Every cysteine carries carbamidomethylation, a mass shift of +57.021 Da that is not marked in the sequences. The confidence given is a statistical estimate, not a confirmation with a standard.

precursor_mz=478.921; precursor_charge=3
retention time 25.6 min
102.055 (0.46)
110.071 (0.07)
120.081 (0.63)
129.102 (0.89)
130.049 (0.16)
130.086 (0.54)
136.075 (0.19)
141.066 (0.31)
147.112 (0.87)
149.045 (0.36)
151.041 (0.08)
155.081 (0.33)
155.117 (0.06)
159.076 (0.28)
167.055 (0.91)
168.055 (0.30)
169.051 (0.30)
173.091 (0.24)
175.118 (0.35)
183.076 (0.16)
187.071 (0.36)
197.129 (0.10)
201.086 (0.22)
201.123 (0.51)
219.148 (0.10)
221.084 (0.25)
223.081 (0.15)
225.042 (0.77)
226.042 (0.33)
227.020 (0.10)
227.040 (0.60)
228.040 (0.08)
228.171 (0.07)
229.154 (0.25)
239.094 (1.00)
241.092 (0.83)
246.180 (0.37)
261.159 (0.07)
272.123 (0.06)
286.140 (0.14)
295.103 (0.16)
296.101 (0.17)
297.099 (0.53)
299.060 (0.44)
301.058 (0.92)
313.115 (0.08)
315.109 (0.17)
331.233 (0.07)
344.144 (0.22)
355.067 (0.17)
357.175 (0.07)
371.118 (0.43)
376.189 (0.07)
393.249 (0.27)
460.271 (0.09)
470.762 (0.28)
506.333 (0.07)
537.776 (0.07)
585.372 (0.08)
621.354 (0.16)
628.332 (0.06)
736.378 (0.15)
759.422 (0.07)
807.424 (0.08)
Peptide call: VKEAAEADDIFVK [secure]
Modified residues: none | Formula: C64H103N15O22 | Explained intensity: 27% | Protein match: DNA gyrase subunit B (gyrB_2, A0A9W6GW22) | Precursor neutral mass: 1433.741 Da
Peak labels: 147.11 y(1)+ | 246.18 y(2)+ | 393.25 y(3)+ | 197.13 y(3)++ | 506.33 y(4)+ | 621.35 y(5)+ | 736.38 y(6)+ | 807.42 y(7)+ | 228.17 b(2)+ | 628.33 b(6)+ | 129.10 y(1)-H2O+ | 130.09 y(1)-NH3+ | 229.15 y(2)-NH3+ | 102.06 immonium E | 120.08 immonium F

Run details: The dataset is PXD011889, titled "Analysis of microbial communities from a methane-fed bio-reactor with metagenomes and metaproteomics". Urea lysis with sonication, reduction/alkylation, two-step trypsin digestion, high-pH reverse-phase fractionation pooled into four fractions; nanoLC (EASY-nLC 1000) C18 gradient, NSI, Q Exactive Plus data-dependent MS/MS (top 20). Experimental condition: organism: bioreactor microbial community (Methylocystis, Pseudoxanthomonas, Meiothermus); treatment: methane with selenate as electron acceptor. enzyme=trypsin. Peptides were fragmented with HCD and the spectra were recorded on Q Exactive Plus.